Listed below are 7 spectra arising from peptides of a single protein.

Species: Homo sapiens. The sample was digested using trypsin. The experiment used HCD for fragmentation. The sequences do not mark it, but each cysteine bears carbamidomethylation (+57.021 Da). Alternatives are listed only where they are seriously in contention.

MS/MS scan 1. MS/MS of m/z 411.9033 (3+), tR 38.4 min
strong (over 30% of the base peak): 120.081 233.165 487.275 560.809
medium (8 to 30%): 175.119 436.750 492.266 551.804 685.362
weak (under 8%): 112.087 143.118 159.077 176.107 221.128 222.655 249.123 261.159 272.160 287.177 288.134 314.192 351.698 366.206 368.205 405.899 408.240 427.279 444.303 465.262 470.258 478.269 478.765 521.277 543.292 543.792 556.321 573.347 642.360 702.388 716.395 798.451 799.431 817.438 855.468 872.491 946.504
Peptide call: LFTGIEELRR (secure)
Identified fragments:
112.087 Imm-R-NH3
120.081 Imm-F
159.077 int. TG
175.119 y1+
221.128 int. FT-CO
222.655 y3++
233.165 a2+
249.123 int. FT
261.159 b2+
272.160 int. TGI
287.177 y4++
314.192 y2-NH3+
351.698 y5++
405.899 precursor-H2O+++
408.240 y6++
427.279 y3-NH3+
436.750 y7++
444.303 y3+
478.269 y8-H2O++
478.765 y8-NH3++
487.275 y8++
551.804 y9-H2O++
556.321 y4-NH3+
560.809 y9++
573.347 y4+
685.362 y5-NH3+
702.388 y5+
798.451 y6-NH3+
855.468 y7-NH3+
872.491 y7+

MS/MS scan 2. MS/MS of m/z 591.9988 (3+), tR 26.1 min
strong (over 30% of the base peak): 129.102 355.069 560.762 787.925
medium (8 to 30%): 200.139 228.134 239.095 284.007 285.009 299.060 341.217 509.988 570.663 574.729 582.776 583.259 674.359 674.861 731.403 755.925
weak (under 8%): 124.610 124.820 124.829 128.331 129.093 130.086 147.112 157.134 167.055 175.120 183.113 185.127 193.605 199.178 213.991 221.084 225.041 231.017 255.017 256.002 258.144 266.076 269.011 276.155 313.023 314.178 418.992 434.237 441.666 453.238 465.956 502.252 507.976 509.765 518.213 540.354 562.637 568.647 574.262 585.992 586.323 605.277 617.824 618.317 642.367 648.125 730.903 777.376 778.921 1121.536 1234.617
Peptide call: AKNLLLTDKM(ox)KPEEK (secure)
Identified fragments:
129.102 y1-H2O+
130.086 y1-NH3+
147.112 y1+
183.113 b2-NH3+
200.139 b2+
258.144 y2-H2O+
276.155 y2+
314.178 b3+
341.217 int. NLL
453.238 y7++
502.252 y4+
540.354 b5+
570.663 precursor-CH4SO+++
585.992 precursor-H2O+++
586.323 precursor-NH3+++
617.824 y10++
674.359 y11++
674.861 y11++ 13C
730.903 y12++
755.925 y13-CH4SO++
777.376 y6+
778.921 y13-H2O++
787.925 y13++
1121.536 y9+
1234.617 y10+

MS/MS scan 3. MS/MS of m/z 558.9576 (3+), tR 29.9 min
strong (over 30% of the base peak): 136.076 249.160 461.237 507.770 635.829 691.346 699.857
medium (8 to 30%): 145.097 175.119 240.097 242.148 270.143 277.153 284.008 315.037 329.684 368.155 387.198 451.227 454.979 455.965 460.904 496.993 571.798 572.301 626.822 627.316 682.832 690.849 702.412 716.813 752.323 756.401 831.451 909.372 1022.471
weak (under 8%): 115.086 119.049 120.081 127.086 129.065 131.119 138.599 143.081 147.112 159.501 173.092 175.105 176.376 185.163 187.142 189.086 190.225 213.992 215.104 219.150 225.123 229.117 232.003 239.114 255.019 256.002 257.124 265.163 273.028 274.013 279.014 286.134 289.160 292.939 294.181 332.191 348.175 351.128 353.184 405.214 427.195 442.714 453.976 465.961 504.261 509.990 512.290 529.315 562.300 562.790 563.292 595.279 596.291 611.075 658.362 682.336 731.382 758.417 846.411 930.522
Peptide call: YLQQQLQDETPRR (secure)
Identified fragments:
136.076 Imm-Y
175.119 y1+
242.148 int. LQ
249.160 a2+
257.124 int. QQ
265.163 y4++
277.153 b2+
329.684 y5++
387.198 y6++
405.214 b3+
442.714 y7-NH3++
451.227 y7++
507.770 y8++
512.290 y4-NH3+
529.315 y4+
562.790 y9-H2O++
563.292 y9-H2O++ 13C
571.798 y9++
572.301 y9++ 13C
626.822 y10-H2O++
627.316 y10-NH3++
635.829 y10++
658.362 y5+
690.849 y11-H2O++
691.346 y11-NH3++
699.857 y11++
756.401 y12++

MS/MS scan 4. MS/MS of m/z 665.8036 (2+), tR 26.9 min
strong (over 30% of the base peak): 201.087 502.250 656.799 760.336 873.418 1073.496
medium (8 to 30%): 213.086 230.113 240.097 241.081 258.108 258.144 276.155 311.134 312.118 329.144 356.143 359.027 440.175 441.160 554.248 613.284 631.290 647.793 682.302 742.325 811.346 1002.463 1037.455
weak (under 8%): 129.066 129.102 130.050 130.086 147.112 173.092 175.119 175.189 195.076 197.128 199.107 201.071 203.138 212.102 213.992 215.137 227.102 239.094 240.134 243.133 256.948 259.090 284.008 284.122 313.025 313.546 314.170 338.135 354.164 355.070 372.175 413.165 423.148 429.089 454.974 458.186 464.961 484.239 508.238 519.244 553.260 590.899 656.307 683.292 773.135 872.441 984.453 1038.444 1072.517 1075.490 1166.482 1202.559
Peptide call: QEAELQ(deam)EPEEK (secure)
Identified fragments:
129.102 y1-H2O+
130.086 y1-NH3+
147.112 y1+
173.092 int. EA-CO
199.107 int. EP-CO
201.087 int. EA
215.137 int. EL-CO
227.102 int. EP
230.113 a2+
240.097 b2-H2O+
241.081 b2-NH3+
243.133 int. EL
258.108 b2+
258.144 y2-H2O+
259.090 int. Q(deam)E
276.155 y2+
311.134 b3-H2O+
312.118 b3-NH3+
314.170 int. AEL
329.144 b3+
338.135 int. Q(deam)EP-H2O
354.164 int. ELQ(deam)-H2O
356.143 int. Q(deam)EP
372.175 int. ELQ(deam)
440.175 b4-H2O+
441.160 b4-NH3+
458.186 b4+
484.239 y4-H2O+
502.250 y4+
553.260 b5-H2O+
554.248 b5-NH3+
613.284 y5-H2O+
631.290 y5+
656.799 precursor-H2O++
682.302 b6-H2O+
683.292 b6-NH3+
742.325 y6-H2O+
760.336 y6+
811.346 b7-H2O+
873.418 y7+
984.453 y8-H2O+
1002.463 y8+
1073.496 y9+
1166.482 b10-H2O+

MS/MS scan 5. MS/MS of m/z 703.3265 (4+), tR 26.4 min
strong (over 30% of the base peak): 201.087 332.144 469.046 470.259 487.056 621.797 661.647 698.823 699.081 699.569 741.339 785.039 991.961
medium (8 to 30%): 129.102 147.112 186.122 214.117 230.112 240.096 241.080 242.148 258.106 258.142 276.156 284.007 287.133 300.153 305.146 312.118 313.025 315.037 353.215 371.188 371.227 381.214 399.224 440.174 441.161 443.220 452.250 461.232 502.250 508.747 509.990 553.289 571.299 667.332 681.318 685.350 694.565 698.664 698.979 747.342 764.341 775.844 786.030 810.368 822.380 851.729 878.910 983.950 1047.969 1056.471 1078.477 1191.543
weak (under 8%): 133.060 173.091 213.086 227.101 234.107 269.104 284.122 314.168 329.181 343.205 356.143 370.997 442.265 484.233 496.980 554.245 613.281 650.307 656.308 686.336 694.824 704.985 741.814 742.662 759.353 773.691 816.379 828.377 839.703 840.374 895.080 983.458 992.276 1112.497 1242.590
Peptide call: QEAELQEPEEKQEPEEKQEPEEK (secure)
Identified fragments:
129.102 y1-H2O+
147.112 y1+
173.091 int. EA-CO
201.087 int. EA
227.101 int. EP
230.112 a2+
240.096 b2-H2O+
241.080 b2-NH3+
242.148 int. LQ
258.106 b2+
258.142 y2-H2O+
276.156 y2+
312.118 b3-NH3+
314.168 int. AEL
356.143 int. EPE
440.174 b4-H2O+
441.161 b4-NH3+
484.233 y4-H2O+
502.250 y4+
508.747 y8++
554.245 b5-NH3+
613.281 y5-H2O+
621.797 y10++
656.308 b11++
661.647 y16+++
681.318 b6-H2O+
698.823 precursor-H2O++++
699.081 precursor-NH3++++
741.339 y6-H2O+
747.342 y18+++
759.353 y6+
775.844 b13-H2O++
785.039 y19+++
810.368 b7-H2O+
828.377 b7+
851.729 y21+++
878.910 y14++
983.458 y16-NH3++
991.961 y16++
1047.969 y17-NH3++
1056.471 y17++
1242.590 y10+

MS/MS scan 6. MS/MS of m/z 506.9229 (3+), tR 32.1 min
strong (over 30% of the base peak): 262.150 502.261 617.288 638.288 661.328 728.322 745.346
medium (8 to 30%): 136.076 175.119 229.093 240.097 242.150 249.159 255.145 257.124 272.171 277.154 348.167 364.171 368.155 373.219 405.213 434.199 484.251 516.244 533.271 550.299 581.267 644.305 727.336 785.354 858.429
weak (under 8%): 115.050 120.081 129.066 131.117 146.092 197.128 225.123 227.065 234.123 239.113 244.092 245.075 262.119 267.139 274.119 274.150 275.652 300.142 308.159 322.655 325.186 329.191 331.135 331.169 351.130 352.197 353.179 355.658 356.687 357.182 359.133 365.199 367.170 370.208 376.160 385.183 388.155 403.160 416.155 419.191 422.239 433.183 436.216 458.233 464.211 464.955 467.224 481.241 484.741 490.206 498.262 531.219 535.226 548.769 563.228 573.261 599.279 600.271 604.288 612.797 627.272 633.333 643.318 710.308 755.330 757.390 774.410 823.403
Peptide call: YLQQQLQDETPR (secure)
Identified fragments:
136.076 Imm-Y
175.119 y1+
227.065 int. DE-H2O
242.150 int. LQ
244.092 int. QD
245.075 int. DE
249.159 a2+
255.145 y2-NH3+
257.124 int. QQ
272.171 y2+
277.154 b2+
300.142 y5-H2O++
364.171 y6-H2O++
370.208 int. LQQ
373.219 y3+
385.183 int. QQQ
405.213 b3+
484.251 y4-H2O+
484.741 y8-H2O++
498.262 int. LQQQ
502.261 y4+
516.244 b4-NH3+
533.271 b4+
548.769 y9-H2O++
599.279 y5-H2O+
612.797 y10-H2O++
617.288 y5+
633.333 a5+
643.318 b5-H2O+
644.305 b5-NH3+
661.328 b5+
727.336 y6-H2O+
728.322 y6-NH3+
745.346 y6+
757.390 b6-NH3+
774.410 b6+
858.429 y7+

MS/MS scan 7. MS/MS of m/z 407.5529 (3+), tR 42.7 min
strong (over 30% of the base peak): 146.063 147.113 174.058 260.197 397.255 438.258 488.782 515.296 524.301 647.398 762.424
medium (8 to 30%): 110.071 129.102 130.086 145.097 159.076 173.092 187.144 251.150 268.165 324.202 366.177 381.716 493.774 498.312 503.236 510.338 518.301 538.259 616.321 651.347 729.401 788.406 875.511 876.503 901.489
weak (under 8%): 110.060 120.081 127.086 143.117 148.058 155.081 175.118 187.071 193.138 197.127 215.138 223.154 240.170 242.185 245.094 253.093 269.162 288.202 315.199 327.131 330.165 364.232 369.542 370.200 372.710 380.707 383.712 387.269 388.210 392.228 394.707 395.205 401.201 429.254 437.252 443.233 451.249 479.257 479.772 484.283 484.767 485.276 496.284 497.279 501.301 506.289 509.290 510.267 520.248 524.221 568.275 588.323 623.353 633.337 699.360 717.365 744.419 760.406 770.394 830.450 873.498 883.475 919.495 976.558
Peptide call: (ac)-MATLDHLHLK (secure)
Identified fragments:
110.071 Imm-H
129.102 y1-H2O+
130.086 y1-NH3+
145.097 int. AT-CO
146.063 a1+
147.113 y1+
155.081 int. AT-H2O
173.092 int. AT
174.058 b1+
187.144 int. TL-CO
197.127 int. TL-H2O
215.138 int. TL
223.154 int. HL-CO
242.185 y2-H2O+
245.094 b2+
251.150 int. HL
253.093 int. DH
260.197 y2+
324.202 y5++
330.165 int. TLD
364.232 int. LHL
366.177 int. LDH
372.710 y6-H2O++
381.716 y6++
388.210 int. HLH
397.255 y3+
401.201 int. ATLD
429.254 y7-H2O++
438.258 y7++
479.257 int. LDHL
479.772 y8-H2O++
488.782 y8++
503.236 int. DHLH
510.338 y4+
515.296 y9-H2O++
524.301 y9++
647.398 y5+
744.419 y6-H2O+
762.424 y6+
875.511 y7+
976.558 y8+

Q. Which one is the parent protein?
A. Testis-specific serine kinase substrate (TSKS, Q9UJT2).

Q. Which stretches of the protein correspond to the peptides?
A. YLQQQLQDETPR (226-237), YLQQQLQDETPRR (226-238), QEAELQEPEEK (239-249), QEAELQEPEEKQEPEEKQEPEEK (239-261), LFTGIEELRR (323-332), AKNLLLTDKMKPEEK (529-543), MATLDHLHLK (544-553).

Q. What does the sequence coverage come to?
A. covered=71; length=592 residues; coverage=12%